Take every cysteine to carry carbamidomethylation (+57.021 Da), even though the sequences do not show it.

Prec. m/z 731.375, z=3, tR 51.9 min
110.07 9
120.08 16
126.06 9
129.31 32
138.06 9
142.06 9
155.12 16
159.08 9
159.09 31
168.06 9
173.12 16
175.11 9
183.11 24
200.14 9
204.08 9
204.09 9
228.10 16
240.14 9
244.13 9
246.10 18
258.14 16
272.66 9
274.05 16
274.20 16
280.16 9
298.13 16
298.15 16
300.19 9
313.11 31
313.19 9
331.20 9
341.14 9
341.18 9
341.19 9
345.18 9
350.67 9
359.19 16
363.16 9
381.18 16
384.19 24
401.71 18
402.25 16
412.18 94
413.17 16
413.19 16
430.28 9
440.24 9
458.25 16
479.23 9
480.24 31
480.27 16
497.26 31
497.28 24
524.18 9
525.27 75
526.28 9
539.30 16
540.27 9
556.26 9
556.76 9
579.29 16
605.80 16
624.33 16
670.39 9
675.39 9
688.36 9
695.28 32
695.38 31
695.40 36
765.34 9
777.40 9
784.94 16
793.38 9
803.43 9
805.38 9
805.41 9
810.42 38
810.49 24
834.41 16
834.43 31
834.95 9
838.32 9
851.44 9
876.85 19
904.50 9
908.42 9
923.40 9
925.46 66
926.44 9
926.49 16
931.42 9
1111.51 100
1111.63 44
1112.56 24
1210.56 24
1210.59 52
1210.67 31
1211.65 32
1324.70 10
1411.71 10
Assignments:
ion	m/z
a2	155.12
imm W	159.09
y1	175.11
b2	183.11
y2	274.20
b3	298.15
internal IVS	300.19
internal VSAS	345.18
internal SASL	359.19
a4	384.19
y3	402.25
b4	412.18
a5	497.28
b5	525.27
y4	539.30
y9²⁺	556.26
y9²⁺+i	556.76
y10²⁺	605.80
b6	624.33
y6	695.40
y7-NH3	793.38
y7	810.42
y15²⁺	834.43
y15²⁺+i	834.95
b9-H2O	851.44
y8-NH3	908.42
y8	925.46
y9	1111.51
y10	1210.59
Proposed peptides: {"[+26.0157]-VGDNIVSASLVWDDGVHQVR": "90%"}
Mods: an acetaldehyde adduct on the N-terminus
Explained intensity: 44%
Bonds covered: 14 of 19
Precursor neutral mass: 2191.103 Da
Order taken from the database: V1-G2, S7-L10, G15-V16

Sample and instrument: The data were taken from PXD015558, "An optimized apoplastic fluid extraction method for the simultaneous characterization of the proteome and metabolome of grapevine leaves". Sample organism: Vitis vinifera. The sample: material: leaf apoplastic fluid; extract: apoplastic proteins, methanol/ammonium acetate precipitated, in-gel trypsin digest. The proteins underwent trypsin digestion. MS instrument: TripleTOF 6600.